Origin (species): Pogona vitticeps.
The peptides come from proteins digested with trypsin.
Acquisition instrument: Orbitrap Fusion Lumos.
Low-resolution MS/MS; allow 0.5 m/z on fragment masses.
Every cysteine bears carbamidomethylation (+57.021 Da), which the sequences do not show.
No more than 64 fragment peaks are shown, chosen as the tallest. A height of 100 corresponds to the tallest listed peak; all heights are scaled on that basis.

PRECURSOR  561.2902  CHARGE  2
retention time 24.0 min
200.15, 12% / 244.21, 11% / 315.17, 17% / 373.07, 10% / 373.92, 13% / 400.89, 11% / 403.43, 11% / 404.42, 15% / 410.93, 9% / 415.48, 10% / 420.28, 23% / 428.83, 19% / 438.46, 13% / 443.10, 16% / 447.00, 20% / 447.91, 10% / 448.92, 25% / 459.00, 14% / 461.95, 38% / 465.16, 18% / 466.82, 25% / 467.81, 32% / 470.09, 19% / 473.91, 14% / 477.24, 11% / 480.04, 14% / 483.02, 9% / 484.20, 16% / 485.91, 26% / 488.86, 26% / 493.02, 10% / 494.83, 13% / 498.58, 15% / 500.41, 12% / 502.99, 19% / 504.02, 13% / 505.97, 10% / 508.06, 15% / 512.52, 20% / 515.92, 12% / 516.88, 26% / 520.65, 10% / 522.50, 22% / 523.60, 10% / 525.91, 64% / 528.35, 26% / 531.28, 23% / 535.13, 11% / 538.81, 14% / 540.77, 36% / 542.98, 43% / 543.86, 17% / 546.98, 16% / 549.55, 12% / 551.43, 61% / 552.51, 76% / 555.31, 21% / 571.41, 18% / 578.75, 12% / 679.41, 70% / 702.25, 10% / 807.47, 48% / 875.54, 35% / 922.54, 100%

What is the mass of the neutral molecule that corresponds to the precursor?
That works out to 1120.566 Da: (m/z − 1.00728) × 2.

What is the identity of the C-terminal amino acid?
That is arginine (R).

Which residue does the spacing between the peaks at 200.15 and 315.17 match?
They sit 115.02 apart, and that matches aspartate (D) (residue mass 115.03).

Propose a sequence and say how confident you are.
- AKDKQMASSR - 0.99

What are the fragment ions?
mz,ion
922.54,y8+
552.51,prec-H2O++
679.41,y6+
525.91,y9++
551.43,y5+
807.47,y7+
461.95,y8++
420.28,y4+
571.41,b5+
315.17,b3+
404.42,y7++
200.15,b2+
244.21,y2-H2O+